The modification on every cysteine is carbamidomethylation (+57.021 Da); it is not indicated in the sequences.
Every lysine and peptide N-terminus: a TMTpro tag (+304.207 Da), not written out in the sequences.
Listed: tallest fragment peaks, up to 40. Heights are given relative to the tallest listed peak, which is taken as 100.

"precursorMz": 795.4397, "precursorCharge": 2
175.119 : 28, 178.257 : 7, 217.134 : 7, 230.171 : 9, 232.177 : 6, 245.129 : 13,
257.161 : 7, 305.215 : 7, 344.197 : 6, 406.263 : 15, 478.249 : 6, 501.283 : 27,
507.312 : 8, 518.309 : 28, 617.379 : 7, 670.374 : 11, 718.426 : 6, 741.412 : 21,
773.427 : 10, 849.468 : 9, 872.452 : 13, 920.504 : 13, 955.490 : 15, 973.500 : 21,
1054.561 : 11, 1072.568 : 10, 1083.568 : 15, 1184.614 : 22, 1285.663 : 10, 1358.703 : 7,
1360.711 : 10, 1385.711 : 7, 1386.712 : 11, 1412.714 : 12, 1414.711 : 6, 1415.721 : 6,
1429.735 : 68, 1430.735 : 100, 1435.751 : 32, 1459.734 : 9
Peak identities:
* 175.119 = y1
* 518.309 = y4
* 617.379 = y5
* 718.426 = y6
* 849.468 = y7
* 920.504 = y8
* 1083.568 = y9
* 1184.614 = y10
* 406.263 = b1
* 507.312 = b2
* 670.374 = b3
* 741.412 = b4
* 872.452 = b5
* 973.500 = b6
* 1072.568 = b7
* 257.161 = y2-NH3
* 501.283 = y4-NH3
* 955.490 = b6-H2O
* 1054.561 = b7-H2O
* 217.134 = int(PF-CO)
* 245.129 = int(PF)
* 344.197 = int(VPF)
* 305.215 = intact tag
What it could be:
* TTYAMTVPFVR	0.99
Modifications: only the fixed ones; Molecular formula: C67[13C]7H117N15[15N]2O19S; Calculated mass: 1588.8608 Da; Intensity explained: 50%; Bond coverage: 8 of 10; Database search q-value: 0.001; Cleavage: one end was not made by the enzyme; Residues whose order the peaks leave open: P8-V10

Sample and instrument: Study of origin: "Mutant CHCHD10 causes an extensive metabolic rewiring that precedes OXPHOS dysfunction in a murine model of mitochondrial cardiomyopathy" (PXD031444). Source species: Mus musculus. Recorded for this sample: material: heart. Proteolysis was carried out with trypsin. Fragmentation by HCD; spectra measured on Orbitrap Fusion Lumos.